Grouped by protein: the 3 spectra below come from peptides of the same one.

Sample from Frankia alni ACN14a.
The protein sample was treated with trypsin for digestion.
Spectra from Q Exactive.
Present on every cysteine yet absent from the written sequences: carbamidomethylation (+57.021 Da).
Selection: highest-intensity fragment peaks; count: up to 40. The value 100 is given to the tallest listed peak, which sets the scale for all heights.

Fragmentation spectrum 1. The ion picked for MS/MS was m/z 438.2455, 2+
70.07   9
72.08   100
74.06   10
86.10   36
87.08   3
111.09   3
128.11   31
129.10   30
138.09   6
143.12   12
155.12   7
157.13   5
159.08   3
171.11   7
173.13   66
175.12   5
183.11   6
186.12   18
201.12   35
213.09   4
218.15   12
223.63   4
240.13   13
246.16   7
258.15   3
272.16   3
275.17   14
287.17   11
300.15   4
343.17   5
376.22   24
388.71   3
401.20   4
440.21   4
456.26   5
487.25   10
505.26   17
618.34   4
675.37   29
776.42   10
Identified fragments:
y2 +KA 218.15
y3 +G 275.17
y4 +T 376.22
y5 +E 505.26
y6 +I 618.34
y7 +G 675.37
y8 +T 776.42
y8++ 388.71
b2 +VT 201.12
b3 +G 258.15
y5-H2O 487.25
b2-H2O 183.11
b3-H2O 240.13
a2 173.13
int GI-CO 143.12
int TG 159.08
int GI 171.11
int GK 186.12
int TGI 272.16
int TGK 287.17
int GIE 300.15
int TGIE 401.20
imm V 72.08
imm T 74.06
imm L/I 86.10
Best candidate: VTGIETGKA
Estimated probability: 99%

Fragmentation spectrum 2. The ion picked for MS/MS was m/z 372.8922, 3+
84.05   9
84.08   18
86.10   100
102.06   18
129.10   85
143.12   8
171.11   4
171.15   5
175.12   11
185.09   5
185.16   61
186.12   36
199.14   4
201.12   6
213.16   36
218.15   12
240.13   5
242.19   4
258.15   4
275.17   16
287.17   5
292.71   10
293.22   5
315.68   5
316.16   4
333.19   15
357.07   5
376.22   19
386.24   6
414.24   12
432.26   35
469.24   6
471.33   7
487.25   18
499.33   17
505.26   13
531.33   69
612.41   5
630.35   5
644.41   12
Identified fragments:
y2 +KA 218.15
y3 +G 275.17
y4 +T 376.22
y5 +E 505.26
b2 +LK 242.19
b5 +VTG 499.33
b6 +I 612.41
y2-NH3 201.12
y3-NH3 258.15
y5-H2O 487.25
a5 471.33
int TGK 287.17
int KVTG 386.24
imm E-H2O 84.05
imm K-NH3 84.08
imm L/I 86.10
imm E 102.06
Best candidate: LKVTGIETGKA
Estimated probability: 98%
Likely interfering peptide: VLVVASR (2+), giving y1 175.12, b2 213.16, y3 333.19, y4 432.26, y5 531.33, y6 644.41

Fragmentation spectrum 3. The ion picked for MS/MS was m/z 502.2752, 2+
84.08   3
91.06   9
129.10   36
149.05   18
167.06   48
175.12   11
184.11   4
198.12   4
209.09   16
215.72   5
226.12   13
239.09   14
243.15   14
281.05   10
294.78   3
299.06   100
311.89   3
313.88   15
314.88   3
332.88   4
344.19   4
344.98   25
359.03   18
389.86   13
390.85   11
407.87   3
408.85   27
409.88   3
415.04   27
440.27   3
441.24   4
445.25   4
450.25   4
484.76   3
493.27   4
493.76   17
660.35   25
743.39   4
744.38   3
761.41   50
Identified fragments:
y1 +R 175.12
y3 +HK 440.27
y5 +GY 660.35
y6 +T 761.41
y7++ +K 445.25
b2 +NK 243.15
b3 +T 344.19
y6-H2O 743.39
y6-NH3 744.38
b2-NH3 226.12
precursor-H2O++ 493.27
precursor-NH3++ 493.76
imm K-NH3 84.08
Best candidate: NKTGYHKR
Estimated probability: 99%

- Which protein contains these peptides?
  50S ribosomal protein L21 (rplU, Q0RPF8).

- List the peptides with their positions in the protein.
  NKTGYHKR (46-53), LKVTGIETGKA (63-73), VTGIETGKA (65-73).

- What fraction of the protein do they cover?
  Sequence coverage: 19/73 residues, 26%.